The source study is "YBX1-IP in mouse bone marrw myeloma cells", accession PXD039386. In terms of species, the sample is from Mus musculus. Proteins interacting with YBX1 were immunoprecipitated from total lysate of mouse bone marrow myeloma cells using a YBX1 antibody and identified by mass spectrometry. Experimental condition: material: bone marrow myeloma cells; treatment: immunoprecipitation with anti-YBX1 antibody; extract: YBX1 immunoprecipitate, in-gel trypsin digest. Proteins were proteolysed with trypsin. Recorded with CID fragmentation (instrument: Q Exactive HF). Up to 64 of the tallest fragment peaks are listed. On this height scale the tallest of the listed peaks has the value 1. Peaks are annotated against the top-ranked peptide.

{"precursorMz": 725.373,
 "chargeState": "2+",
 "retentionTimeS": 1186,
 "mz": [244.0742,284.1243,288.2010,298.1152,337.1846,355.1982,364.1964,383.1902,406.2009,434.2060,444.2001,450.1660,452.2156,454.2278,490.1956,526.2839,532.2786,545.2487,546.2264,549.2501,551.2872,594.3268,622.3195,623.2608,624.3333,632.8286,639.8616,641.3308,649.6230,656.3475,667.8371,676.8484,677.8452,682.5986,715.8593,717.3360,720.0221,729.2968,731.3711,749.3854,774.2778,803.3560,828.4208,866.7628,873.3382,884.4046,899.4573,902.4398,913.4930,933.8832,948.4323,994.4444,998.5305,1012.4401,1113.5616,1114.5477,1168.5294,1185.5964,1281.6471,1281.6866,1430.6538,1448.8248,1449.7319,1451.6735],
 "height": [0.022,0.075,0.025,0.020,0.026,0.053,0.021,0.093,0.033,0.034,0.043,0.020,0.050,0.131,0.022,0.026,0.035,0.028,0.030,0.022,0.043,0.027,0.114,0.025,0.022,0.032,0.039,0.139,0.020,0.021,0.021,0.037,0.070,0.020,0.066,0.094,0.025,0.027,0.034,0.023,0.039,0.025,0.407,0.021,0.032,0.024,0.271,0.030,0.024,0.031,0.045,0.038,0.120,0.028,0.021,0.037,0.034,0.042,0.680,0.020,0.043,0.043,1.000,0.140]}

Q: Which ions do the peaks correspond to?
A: {"internal-PAD": 284.12, "y2": 288.20, "b4": 337.18, "y7-NH3++": 406.20, "b5-H2O": 434.21, "b5": 452.22, "internal-PADVA": 454.23, "y4": 532.28, "b6": 551.29, "a7": 594.33, "b7": 622.32, "y12++": 641.33, "y13-H2O++": 667.84, "y13++": 676.85, "y6": 731.37, "y7": 828.42, "y8": 899.46, "y9": 998.53, "y10": 1113.56, "y12": 1281.65, "precursor": 1449.73}

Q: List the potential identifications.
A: PAPADVAPAQEDLR, 0.99